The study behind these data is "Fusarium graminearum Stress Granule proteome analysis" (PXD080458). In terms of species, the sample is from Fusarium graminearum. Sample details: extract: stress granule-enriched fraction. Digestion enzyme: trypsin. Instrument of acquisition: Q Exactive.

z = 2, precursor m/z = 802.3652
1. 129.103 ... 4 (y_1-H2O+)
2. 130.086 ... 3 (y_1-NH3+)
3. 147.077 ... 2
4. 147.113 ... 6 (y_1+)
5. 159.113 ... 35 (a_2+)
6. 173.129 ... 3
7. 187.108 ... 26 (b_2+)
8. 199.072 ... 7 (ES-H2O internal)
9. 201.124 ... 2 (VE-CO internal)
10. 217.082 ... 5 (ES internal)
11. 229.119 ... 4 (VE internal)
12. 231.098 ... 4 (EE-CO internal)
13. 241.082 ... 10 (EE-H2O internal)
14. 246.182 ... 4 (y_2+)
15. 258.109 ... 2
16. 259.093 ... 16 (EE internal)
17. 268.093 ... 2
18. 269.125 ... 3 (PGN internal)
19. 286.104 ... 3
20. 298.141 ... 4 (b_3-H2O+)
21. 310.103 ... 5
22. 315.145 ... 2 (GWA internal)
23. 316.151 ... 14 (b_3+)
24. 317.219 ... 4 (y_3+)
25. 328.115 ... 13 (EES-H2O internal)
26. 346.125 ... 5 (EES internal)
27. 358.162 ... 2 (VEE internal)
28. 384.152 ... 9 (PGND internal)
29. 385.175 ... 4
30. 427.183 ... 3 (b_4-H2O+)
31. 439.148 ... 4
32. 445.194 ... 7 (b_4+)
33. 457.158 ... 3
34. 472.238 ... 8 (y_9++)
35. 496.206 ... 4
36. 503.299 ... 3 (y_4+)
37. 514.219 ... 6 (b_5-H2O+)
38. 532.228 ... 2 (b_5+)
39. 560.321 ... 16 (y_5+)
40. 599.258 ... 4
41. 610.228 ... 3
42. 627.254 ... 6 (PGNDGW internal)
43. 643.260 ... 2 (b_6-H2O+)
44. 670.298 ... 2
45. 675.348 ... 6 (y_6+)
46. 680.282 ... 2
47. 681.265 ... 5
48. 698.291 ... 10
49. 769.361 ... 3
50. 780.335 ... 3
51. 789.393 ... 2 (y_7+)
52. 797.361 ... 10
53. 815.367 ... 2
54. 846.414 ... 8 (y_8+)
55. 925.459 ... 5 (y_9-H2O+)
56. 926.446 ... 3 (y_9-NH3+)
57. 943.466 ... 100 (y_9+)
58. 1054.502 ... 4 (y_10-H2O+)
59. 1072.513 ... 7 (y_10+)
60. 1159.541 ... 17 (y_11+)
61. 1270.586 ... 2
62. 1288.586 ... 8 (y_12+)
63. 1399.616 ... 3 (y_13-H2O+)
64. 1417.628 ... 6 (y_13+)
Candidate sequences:
1. SVEESEPGNDGWAVK, 99%
Chemical formula: C68H102N18O27 | Bonds covered: 13 of 14 | Protein match: Survival protein SurE-like phosphatase/nucleotidase domain-containing protein (FUG_LOCUS187968, A0A4E9E782) | Observed mass: 1602.716 Da | Residues whose order the peaks leave open: S1-V2